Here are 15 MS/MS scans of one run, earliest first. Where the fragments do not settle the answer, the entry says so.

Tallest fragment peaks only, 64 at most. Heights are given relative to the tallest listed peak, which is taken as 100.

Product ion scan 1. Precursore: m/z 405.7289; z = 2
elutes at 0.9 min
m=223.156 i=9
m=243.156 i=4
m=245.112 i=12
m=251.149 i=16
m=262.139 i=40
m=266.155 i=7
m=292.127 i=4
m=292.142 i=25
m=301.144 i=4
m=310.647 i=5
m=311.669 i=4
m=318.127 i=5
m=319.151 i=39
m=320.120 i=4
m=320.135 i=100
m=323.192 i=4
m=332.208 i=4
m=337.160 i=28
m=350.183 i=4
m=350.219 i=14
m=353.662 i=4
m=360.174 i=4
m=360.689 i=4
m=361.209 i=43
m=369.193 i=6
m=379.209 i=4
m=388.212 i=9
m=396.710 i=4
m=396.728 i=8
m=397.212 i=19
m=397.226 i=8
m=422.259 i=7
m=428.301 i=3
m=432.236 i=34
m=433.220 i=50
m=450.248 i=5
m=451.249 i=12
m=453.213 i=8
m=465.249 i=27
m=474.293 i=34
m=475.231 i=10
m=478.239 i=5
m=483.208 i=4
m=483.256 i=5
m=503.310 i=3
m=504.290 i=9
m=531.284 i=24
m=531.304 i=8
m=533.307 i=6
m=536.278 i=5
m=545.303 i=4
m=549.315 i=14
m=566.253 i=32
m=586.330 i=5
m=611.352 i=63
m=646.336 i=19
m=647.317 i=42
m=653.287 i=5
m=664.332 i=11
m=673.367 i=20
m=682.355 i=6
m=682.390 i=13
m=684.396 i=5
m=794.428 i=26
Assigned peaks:
- y2, 262.139
- y3, 361.209
- y4, 474.293
- y5, 611.352
- y6, 682.390
- b3, 337.160
- b4, 450.248
- b5, 549.315
- y2-17, 245.112
- b3-18, 319.151
- b3-17, 320.135
- b4-18, 432.236
- b4-17, 433.220
- b5-18, 531.304
- b5-18^2, 266.155
- b6-18, 646.336
- b6-17, 647.317
- parent-17^2, 397.212
- internal-HI-28, 223.156
- internal-HI, 251.149
- internal-HIV, 350.219
- internal-HIVD, 465.249
Best hit: QAHIVDK 95%
PTMs: none; Chemical formula: C35H59N11O11; Precursor mass error: +4.6 ppm; Matched intensity: 66%; Residues the ladder does not order: D6-K7

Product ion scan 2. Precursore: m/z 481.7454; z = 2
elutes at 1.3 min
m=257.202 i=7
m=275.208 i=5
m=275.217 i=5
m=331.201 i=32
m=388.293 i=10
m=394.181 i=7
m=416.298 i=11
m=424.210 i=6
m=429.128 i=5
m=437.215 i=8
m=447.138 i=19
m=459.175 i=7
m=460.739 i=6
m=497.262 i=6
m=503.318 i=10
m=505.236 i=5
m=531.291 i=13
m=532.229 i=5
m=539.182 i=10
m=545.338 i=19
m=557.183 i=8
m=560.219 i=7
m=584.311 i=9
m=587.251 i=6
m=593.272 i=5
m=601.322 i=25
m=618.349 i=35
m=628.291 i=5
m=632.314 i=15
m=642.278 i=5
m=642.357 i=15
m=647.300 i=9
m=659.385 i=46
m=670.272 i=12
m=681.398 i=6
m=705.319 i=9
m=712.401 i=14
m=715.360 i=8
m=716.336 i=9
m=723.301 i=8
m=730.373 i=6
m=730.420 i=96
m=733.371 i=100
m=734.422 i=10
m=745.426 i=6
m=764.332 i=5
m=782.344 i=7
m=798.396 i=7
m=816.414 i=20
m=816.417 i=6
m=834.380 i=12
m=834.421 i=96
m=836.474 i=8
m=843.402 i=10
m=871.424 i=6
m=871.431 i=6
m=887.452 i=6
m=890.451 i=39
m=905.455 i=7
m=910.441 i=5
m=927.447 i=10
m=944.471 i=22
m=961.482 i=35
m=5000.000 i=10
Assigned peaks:
- y2, 275.208
- y3, 388.293
- y4, 503.318
- y5, 618.349
- y6, 733.371
- y7, 834.421
- y8, 905.455
- y5-17, 601.322
- y6-18, 715.360
- y6-17, 716.336
- y7-18, 816.414
- y8-18, 887.452
- b6-18, 557.183
- b7-18, 670.272
- internal-TDDD, 447.138
- internal-DDDI, 459.175
Best hit: GATDDDIKK 99%
PTMs: none; Chemical formula: C39H67N11O17; Precursor mass error: +4.8 ppm; Matched intensity: 38%; Residues the ladder does not order: none

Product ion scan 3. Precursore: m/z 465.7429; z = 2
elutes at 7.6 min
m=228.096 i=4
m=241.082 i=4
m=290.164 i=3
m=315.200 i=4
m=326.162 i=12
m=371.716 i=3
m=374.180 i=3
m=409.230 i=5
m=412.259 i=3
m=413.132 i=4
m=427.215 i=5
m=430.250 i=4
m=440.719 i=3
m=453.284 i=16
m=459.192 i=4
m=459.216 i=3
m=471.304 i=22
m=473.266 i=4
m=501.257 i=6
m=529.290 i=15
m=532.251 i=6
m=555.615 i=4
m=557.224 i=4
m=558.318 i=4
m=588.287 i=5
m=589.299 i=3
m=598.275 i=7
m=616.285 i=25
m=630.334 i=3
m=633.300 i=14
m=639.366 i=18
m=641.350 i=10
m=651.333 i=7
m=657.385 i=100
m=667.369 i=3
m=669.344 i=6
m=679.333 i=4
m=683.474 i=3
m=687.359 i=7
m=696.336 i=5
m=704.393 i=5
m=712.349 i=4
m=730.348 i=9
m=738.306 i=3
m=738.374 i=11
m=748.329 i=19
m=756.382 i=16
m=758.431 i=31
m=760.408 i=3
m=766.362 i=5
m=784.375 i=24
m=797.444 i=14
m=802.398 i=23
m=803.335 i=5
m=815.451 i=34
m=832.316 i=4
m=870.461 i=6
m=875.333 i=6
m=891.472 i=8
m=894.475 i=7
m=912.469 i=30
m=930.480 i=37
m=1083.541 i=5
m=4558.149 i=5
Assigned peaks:
- y3, 315.200
- y4, 471.304
- y5, 657.385
- y6, 758.431
- y7, 815.451
- b5, 616.285
- b7, 784.375
- y7-18, 797.444
- b5-18, 598.275
- b7-18, 766.362
- a5, 588.287
- a7, 756.382
- parent, 930.480
- internal-GTWR, 501.257
Best hit: DGTWRPAK 98%
PTMs: none; Chemical formula: C41H63N13O12; Precursor mass error: -0.7 ppm; Matched intensity: 48%; Residues the ladder does not order: P6-A7

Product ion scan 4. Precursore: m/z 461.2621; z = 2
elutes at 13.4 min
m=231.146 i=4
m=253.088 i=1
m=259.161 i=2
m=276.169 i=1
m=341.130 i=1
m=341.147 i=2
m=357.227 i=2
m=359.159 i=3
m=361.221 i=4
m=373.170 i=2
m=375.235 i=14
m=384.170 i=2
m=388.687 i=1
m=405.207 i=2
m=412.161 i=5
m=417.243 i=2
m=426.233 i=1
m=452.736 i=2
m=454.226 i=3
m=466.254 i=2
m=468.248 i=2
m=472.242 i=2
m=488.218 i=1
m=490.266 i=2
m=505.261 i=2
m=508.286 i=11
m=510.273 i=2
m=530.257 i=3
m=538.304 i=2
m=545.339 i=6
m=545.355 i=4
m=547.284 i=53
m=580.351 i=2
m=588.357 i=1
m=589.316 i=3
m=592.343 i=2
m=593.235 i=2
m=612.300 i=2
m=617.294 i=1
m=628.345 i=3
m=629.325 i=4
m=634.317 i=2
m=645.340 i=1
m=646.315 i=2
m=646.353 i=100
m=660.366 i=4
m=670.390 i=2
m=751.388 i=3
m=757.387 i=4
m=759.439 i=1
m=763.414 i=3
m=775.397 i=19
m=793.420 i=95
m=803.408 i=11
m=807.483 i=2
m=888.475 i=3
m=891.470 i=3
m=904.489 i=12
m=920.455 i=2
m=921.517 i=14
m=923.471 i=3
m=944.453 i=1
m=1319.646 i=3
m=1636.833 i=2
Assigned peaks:
- y4, 490.266
- y6, 646.353
- y7, 793.420
- b2, 276.169
- b3, 375.235
- b5, 547.284
- b6, 634.317
- y4-18, 472.242
- y6-18, 628.345
- y6-17, 629.325
- y7-18, 775.397
- b3-18, 357.227
- b5-17, 530.257
- b6-17, 617.294
- parent, 921.517
- internal-GDSI, 373.170
Best hit: KFVGDSIR 90%
PTMs: none; Chemical formula: C41H68N12O12; Precursor mass error: +1.8 ppm; Matched intensity: 69%; Residues the ladder does not order: I7-R8

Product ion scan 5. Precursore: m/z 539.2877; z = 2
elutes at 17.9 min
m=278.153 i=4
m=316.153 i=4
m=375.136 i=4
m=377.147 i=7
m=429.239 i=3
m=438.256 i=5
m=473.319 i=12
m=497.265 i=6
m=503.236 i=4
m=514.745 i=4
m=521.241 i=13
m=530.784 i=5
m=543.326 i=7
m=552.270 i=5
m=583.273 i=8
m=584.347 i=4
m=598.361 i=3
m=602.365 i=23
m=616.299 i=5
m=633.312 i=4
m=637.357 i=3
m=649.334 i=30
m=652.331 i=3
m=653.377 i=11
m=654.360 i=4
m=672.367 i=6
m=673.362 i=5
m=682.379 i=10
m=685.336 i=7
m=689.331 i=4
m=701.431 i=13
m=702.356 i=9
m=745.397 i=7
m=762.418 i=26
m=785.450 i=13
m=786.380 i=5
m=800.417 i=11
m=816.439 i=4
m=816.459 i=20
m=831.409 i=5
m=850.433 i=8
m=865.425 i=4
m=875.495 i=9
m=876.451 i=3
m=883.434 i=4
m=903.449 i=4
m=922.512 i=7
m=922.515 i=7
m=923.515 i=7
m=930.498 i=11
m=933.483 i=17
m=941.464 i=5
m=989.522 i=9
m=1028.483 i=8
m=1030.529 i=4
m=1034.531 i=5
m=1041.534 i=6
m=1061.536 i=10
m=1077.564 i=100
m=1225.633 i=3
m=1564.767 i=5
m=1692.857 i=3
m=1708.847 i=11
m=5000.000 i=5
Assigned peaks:
- y2, 278.153
- y4, 521.241
- y5, 649.334
- y6, 762.418
- y7, 875.495
- y7^2, 438.256
- b3, 316.153
- b4, 429.239
- b7, 800.417
- y4-18, 503.236
- y6-17, 745.397
- parent, 1077.564
- internal-NEM, 375.136
Best hit: SDILKNEMK 90%
PTMs: none; Chemical formula: C45H80N12O16S; Precursor mass error: +6.7 ppm; Matched intensity: 38%; Residues the ladder does not order: S1-D2, N6-E7, M8-K9

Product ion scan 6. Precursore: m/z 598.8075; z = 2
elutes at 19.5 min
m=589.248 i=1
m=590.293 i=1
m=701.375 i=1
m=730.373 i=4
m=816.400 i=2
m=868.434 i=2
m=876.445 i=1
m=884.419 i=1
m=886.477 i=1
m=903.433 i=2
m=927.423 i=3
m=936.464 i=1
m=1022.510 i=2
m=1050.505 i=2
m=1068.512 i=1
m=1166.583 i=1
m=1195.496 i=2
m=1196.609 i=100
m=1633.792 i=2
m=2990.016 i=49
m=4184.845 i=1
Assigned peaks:
- y8, 927.423
- b6, 701.375
- b7, 816.400
- b8, 903.433
- b9, 1050.505
- a9, 1022.510
- parent-17^2, 590.293
- parent, 1196.609
Best hit: IRPNGYDSFK 90%
PTMs: none; Chemical formula: C54H81N15O16; Precursor mass error: +1.6 ppm; Matched intensity: 63%; Residues the ladder does not order: I1-R2, P3-Y6

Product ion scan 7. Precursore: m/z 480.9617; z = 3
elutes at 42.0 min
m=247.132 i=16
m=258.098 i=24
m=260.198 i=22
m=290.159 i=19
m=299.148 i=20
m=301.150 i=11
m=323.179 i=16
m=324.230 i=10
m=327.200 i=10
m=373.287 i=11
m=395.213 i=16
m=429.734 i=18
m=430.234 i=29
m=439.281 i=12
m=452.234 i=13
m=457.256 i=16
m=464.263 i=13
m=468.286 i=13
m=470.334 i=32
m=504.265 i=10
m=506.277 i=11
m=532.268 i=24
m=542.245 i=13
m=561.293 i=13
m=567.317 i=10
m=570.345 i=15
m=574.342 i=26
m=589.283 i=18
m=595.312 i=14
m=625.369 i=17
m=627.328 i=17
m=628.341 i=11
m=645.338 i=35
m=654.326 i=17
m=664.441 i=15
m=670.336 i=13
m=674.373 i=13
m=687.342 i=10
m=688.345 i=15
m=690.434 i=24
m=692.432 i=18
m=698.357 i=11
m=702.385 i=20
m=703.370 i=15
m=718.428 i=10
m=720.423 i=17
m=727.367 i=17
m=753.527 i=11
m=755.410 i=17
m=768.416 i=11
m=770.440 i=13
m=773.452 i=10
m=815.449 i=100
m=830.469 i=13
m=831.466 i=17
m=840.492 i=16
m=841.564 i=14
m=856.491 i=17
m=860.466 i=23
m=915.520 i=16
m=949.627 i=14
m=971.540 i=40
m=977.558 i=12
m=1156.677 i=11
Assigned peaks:
- y2, 260.198
- y3, 373.287
- y4, 470.334
- y7, 753.527
- y13^2, 692.432
- b4, 327.200
- b5, 464.263
- b7, 688.345
- b9^2, 429.734
- b10, 971.540
- b7-18, 670.336
- b8-18, 727.367
Best hit: GVGIHHSGLLPIIK 90%
PTMs: none; Chemical formula: C67H113N19O16; Precursor mass error: +1.4 ppm; Matched intensity: 20%; Residues the ladder does not order: V2-I4, H6-S7, G8-L9, I13-K14

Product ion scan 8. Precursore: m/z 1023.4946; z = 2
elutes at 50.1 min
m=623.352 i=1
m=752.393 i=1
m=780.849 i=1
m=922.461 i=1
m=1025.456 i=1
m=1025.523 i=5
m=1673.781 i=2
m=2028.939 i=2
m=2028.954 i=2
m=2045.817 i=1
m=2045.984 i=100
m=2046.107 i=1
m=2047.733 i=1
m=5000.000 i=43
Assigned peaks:
- y7, 922.461
- y12^2, 780.849
- y13, 1673.781
- b6, 623.352
- b7, 752.393
- parent, 2045.984
Best hit: TGITIHEQEDDYLLNER 90%
PTMs: none; Chemical formula: C87H136N24O33; Precursor mass error: +2.2 ppm; Matched intensity: 65%; Residues the ladder does not order: T1-T4, Q8-D10, D11-R17

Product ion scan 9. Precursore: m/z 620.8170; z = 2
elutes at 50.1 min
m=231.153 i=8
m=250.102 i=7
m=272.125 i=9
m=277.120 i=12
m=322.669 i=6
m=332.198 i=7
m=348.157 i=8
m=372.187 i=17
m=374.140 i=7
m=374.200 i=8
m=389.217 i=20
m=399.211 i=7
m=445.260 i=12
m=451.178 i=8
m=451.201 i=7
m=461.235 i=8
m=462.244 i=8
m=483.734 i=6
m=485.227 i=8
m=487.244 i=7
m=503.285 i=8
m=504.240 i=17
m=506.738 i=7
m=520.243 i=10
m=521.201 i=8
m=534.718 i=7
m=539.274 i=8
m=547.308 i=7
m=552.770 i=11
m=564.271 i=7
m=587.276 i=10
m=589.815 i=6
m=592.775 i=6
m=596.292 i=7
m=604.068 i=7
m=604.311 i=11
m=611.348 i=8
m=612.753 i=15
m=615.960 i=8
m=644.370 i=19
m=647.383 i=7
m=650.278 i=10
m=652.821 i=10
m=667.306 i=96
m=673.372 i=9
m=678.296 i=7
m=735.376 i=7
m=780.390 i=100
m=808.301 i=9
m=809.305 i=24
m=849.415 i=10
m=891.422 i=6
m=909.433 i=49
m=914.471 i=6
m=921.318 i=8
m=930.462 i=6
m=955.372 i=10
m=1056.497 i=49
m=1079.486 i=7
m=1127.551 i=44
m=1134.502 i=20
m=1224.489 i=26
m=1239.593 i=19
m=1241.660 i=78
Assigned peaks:
- y3, 389.217
- y4, 504.240
- y5, 667.306
- y6, 780.390
- y7, 909.433
- y8, 1056.497
- y9, 1127.551
- y9^2, 564.271
- b3, 332.198
- b4, 461.235
- y3-17, 372.187
- y5-17, 650.278
- y7-18, 891.422
- y8-17^2, 520.243
- internal-FE, 277.120
- internal-AFE, 348.157
- internal-YDQN, 521.201
Best hit: LAFEIYDQNK 99%
PTMs: none; Chemical formula: C57H85N13O18; Precursor mass error: +4.7 ppm; Matched intensity: 47%; Residues the ladder does not order: Q8-K10

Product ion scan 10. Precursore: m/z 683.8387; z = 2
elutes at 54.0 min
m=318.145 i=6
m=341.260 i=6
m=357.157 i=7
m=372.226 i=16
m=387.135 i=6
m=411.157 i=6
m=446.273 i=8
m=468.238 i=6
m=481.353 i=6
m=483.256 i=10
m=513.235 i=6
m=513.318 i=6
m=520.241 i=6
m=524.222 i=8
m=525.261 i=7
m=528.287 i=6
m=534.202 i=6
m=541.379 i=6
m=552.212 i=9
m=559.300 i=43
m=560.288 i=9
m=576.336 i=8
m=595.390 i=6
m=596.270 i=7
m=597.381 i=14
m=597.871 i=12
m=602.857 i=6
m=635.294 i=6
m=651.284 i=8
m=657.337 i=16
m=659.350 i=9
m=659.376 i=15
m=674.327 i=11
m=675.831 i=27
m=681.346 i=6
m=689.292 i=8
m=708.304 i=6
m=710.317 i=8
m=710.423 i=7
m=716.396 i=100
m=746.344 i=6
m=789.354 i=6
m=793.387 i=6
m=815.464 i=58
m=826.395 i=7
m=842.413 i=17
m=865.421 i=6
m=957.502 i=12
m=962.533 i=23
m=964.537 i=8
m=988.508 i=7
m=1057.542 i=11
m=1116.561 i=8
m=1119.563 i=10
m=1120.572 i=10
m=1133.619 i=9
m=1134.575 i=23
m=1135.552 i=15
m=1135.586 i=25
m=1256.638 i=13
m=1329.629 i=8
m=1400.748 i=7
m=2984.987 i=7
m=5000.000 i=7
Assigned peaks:
- y6, 659.376
- y7, 716.396
- y8, 815.464
- y9, 962.533
- y11, 1134.575
- b5, 552.212
- b6, 651.284
- b7, 708.304
- y11-18, 1116.561
- b4-18, 387.135
- b5-18, 534.202
- b8-18, 789.354
- a5, 524.222
- y11 isotope, 1135.586
Best hit: TMGDFVGVNGLEK 90%
PTMs: none; Chemical formula: C59H95N15O20S; Precursor mass error: +2.2 ppm; Matched intensity: 39%; Residues the ladder does not order: T1-M2, G3-D4, V8-K13

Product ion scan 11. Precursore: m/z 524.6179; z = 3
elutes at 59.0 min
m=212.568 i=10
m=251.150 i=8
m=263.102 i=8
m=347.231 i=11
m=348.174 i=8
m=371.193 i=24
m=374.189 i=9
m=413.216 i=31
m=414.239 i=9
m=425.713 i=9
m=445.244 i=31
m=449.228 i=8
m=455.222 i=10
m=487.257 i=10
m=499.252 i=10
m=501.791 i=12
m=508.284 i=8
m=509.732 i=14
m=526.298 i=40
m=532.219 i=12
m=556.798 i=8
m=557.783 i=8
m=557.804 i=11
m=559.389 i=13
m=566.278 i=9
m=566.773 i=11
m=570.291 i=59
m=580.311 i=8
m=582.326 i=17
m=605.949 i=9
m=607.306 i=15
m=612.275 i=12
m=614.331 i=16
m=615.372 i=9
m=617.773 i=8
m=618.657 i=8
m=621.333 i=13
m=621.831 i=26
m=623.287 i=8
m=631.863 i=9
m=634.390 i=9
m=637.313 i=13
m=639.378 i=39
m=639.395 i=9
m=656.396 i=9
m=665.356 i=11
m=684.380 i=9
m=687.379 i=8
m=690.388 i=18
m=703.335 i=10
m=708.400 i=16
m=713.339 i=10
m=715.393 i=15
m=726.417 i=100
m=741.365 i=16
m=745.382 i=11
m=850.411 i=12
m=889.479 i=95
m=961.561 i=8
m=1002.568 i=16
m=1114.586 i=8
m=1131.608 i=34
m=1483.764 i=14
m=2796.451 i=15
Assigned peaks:
- y3, 413.216
- y4, 526.298
- y6, 726.417
- y7, 889.479
- y7^2, 445.244
- y8, 1002.568
- y8^2, 501.791
- y9, 1131.608
- b5, 570.291
- y6-18, 708.400
- y9-17, 1114.586
- y10-18^2, 621.333
- internal-LH, 251.150
- internal-IQE, 371.193
- internal-QIQE, 499.252
Best hit: AQIQEIYSILHEK 95%
PTMs: none; Chemical formula: C71H114N18O22; Precursor mass error: -2.3 ppm; Matched intensity: 47%; Residues the ladder does not order: A1-Q4, S8-I9, H11-K13

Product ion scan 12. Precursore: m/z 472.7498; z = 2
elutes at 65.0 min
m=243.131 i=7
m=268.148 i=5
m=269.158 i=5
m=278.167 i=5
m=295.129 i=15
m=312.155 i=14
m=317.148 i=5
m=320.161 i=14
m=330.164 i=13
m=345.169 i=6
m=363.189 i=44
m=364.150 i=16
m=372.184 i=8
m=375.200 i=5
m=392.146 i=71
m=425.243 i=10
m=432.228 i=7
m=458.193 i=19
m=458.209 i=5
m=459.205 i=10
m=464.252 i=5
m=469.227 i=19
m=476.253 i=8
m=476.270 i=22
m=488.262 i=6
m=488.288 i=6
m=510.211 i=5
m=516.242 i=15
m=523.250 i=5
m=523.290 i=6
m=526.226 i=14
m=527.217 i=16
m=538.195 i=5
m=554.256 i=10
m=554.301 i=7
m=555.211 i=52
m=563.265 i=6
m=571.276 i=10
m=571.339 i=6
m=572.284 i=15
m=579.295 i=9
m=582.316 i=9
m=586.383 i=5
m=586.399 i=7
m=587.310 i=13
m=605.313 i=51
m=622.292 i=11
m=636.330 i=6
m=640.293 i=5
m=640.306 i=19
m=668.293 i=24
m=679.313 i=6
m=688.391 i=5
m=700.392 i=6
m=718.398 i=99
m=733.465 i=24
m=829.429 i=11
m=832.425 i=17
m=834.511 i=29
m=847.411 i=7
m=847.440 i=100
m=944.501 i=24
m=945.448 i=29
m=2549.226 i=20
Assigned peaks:
- y3, 363.189
- y4, 476.270
- y5, 605.313
- b2, 243.131
- b4, 469.227
- b5, 582.316
- y5-18, 587.310
Best hit: ELPELESK 60% / anything else 40%

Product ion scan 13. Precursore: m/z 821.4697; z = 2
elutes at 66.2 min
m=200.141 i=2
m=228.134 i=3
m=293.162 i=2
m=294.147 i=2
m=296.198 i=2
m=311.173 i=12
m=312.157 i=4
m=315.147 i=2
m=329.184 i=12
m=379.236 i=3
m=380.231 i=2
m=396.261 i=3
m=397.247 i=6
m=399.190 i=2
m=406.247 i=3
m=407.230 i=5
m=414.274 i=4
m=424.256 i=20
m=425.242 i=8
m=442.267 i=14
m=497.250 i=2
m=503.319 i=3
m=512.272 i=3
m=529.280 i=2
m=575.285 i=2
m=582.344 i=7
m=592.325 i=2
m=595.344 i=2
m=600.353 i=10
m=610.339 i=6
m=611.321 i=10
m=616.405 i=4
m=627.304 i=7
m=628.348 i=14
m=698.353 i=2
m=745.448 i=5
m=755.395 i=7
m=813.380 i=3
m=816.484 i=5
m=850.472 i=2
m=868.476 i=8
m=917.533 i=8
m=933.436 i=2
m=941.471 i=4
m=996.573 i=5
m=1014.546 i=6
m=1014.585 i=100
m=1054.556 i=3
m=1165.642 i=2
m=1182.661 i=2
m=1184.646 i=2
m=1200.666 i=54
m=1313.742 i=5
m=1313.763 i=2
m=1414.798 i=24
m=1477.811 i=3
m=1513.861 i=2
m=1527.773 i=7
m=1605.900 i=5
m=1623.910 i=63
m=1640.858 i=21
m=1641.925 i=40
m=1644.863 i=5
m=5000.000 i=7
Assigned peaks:
- y4, 503.319
- y5, 616.405
- y6, 745.448
- y7, 816.484
- y8, 917.533
- y9, 1014.585
- y10, 1200.666
- y11, 1313.742
- y12, 1414.798
- y13, 1513.861
- b2, 228.134
- b3, 329.184
- b4, 442.267
- b5, 628.348
- y9-18, 996.573
- y10-18, 1182.661
- y10-17^2, 592.325
- b3-18, 311.173
- b3-17, 312.157
- b4-18, 424.256
- b4-17, 425.242
- b5-18, 610.339
- b5-17, 611.321
- b13-18, 1477.811
- a2, 200.141
- a4, 414.274
- a5, 600.353
- parent, 1641.925
- internal-PTAE, 399.190
- internal-PTAEL, 512.272
- internal-PTAELD, 627.304
Best hit: QVTIWPTAELDKLK 99%
PTMs: none; Chemical formula: C76H124N18O22; Precursor mass error: +6.7 ppm; Matched intensity: 67%; Residues the ladder does not order: D11-K14
Another precursor seems to contribute: IPVGIDIATGEAMEPK (2+, m/z 820.93): y5 575.285, b6 595.344, y9 933.436, y15 1527.773

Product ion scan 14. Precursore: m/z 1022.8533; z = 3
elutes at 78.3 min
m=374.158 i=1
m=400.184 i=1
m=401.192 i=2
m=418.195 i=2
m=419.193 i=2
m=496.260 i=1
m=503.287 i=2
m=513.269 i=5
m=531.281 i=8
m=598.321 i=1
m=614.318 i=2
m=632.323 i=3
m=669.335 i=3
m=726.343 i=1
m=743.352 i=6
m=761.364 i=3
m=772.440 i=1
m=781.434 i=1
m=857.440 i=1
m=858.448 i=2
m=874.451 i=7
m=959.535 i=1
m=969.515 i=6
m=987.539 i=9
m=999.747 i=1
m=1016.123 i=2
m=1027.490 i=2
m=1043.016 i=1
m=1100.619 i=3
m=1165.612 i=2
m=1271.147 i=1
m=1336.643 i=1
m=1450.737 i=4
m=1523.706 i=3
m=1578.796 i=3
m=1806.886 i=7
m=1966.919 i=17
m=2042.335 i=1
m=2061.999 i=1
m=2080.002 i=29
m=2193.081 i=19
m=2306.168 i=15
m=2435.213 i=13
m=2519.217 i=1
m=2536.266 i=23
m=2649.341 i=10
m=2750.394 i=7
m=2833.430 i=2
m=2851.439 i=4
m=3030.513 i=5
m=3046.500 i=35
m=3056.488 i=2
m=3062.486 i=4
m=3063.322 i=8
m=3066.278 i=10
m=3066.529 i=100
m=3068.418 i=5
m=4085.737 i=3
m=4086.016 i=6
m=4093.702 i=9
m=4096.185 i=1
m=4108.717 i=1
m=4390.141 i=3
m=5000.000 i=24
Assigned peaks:
- y22, 2435.213
- y23, 2536.266
- y24, 2649.341
- y25, 2750.394
- y26, 2851.439
- b4, 418.195
- b6, 632.323
- y23-17, 2519.217
- y26-18, 2833.430
- b4-18, 400.184
- b5-18, 513.269
- parent, 3066.529
Best hit: TNTTLTTLGLRWNEIGDEGAQHIADALR 60% / anything else 40%

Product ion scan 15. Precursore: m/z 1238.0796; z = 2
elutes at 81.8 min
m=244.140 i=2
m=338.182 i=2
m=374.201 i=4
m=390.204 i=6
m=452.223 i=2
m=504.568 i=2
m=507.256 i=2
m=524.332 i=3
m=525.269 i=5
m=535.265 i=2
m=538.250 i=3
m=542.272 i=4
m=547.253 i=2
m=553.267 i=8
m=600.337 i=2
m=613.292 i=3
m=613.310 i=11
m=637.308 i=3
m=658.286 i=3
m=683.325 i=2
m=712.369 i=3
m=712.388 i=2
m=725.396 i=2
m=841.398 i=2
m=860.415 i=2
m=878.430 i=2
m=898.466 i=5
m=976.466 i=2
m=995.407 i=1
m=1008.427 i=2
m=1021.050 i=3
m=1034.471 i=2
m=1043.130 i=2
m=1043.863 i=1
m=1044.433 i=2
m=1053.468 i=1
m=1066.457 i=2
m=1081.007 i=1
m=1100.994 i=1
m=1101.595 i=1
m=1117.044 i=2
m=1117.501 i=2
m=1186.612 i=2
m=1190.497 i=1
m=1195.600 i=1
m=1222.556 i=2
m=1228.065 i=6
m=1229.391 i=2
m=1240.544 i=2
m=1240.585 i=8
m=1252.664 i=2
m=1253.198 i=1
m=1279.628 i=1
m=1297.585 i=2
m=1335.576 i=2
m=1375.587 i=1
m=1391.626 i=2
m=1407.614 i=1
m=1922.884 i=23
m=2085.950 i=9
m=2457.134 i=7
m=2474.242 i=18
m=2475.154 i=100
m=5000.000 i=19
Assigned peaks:
- y2, 338.182
- y4, 542.272
- y5, 613.310
- y17, 1922.884
- y18, 2085.950
- b3, 390.204
- b4, 553.267
- b7, 878.430
- y18-18^2, 1034.471
- b7-18, 860.415
- a4, 525.269
- parent, 2475.154
- internal-FYPV, 507.256
Best hit: EIFYPVEDNDENLGQVAFGYR 90%
PTMs: none; Chemical formula: C112H159N27O37; Precursor mass error: +2.3 ppm; Matched intensity: 54%; Residues the ladder does not order: E1-F3, P5-E7, D8-V16, F18-G19, Y20-R21

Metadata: Species sampled: Adineta vaga. Recorded for this sample: material: whole animal soluble protein extract. Cleavage enzyme: trypsin. Acquired on timsTOF Pro.